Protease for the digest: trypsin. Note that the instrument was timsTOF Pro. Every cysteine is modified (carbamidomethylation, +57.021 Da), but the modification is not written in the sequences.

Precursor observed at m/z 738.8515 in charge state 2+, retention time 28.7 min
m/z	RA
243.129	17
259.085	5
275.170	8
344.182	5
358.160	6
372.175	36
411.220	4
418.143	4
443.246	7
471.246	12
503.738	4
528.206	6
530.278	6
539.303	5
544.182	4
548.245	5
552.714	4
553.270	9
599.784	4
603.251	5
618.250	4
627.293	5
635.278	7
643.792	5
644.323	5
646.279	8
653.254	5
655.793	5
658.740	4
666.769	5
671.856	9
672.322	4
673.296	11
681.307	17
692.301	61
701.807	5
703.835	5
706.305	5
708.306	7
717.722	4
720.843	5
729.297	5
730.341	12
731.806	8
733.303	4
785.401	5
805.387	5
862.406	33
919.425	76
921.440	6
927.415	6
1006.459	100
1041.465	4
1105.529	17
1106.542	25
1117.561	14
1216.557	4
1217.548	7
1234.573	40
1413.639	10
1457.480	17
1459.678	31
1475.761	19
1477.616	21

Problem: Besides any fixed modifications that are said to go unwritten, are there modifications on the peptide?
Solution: Modifications to report: none.

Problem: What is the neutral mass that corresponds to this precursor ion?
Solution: From (m/z − 1.00728) × 2 we get 1475.688 Da.

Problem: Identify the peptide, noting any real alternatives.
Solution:
- IEEVSGGLGCEAQK (confident)

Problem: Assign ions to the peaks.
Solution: 243.129 -> b(2), 275.170 -> y(2), 344.182 -> a(3), 358.160 -> EEV internal, 372.175 -> b(3), 443.246 -> a(4), 471.246 -> b(4), 503.738 -> y(10)++, 553.270 -> y(11)++, 618.250 -> y(5)-NH3, 635.278 -> y(5), 644.323 -> a(7), 672.322 -> b(7), 673.296 -> y(13)-H2O++, 692.301 -> y(6), 730.341 -> prec-NH3++, 785.401 -> b(8), 805.387 -> y(7), 862.406 -> y(8), 919.425 -> y(9), 1006.459 -> y(10), 1105.529 -> y(11), 1216.557 -> y(12)-H2O, 1217.548 -> y(12)-NH3, 1234.573 -> y(12)